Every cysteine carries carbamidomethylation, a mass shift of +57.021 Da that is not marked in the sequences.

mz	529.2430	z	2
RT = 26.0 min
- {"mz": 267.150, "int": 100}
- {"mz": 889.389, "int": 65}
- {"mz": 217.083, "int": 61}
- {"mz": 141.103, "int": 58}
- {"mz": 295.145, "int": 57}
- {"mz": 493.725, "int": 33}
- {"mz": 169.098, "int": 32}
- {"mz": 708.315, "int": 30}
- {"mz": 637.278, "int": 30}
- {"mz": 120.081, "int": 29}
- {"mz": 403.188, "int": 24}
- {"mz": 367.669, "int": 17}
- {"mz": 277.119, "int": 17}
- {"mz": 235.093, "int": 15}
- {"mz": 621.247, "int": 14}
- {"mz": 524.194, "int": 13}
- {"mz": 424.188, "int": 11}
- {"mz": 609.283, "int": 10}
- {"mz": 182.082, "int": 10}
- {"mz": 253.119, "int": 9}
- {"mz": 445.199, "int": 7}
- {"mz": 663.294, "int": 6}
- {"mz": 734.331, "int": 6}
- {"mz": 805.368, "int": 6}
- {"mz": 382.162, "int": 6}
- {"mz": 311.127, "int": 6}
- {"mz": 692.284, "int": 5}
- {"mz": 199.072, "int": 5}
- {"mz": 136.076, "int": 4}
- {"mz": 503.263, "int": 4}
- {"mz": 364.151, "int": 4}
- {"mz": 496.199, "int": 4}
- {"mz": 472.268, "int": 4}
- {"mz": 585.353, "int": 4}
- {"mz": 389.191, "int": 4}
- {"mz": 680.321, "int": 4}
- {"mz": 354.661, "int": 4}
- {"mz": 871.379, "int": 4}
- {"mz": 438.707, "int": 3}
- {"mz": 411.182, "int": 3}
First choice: APPECHLAY (very high, 99%)
Chemical formula: C47H68N12O14S; Precursor mass error: +1.5 ppm; Bonds covered: 7 of 8; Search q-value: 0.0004; Protein: Uromodulin (UMOD, P07911); Species: Homo sapiens; Stretches of unproven order: P3-E4
Annotation: y1 (182.082) | y2 (253.119) | y4 (503.263) | y5 (663.294) | y7 (889.389) | y7++ (445.199) | y8++ (493.725) | b2 (169.098) | b6 (692.284) | b7 (805.368) | b7++ (403.188) | b8++ (438.707) | y7-H2O (871.379) | a2 (141.103) | int CHL (411.182) | int PECH (524.194) | int PPECH (621.247) | int PECHL (637.278) | int PECHLA (708.315) | int PPECHL (734.331) | imm Y (136.076)

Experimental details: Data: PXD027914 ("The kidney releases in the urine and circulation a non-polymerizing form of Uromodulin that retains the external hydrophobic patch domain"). The sample was prepared from Homo sapiens. Sample details: method: Orbitrap Fusion Lumos, chymotrypsin digest, EThcD. Cleaved with chymotrypsin. MS2 fragmentation method: HCD.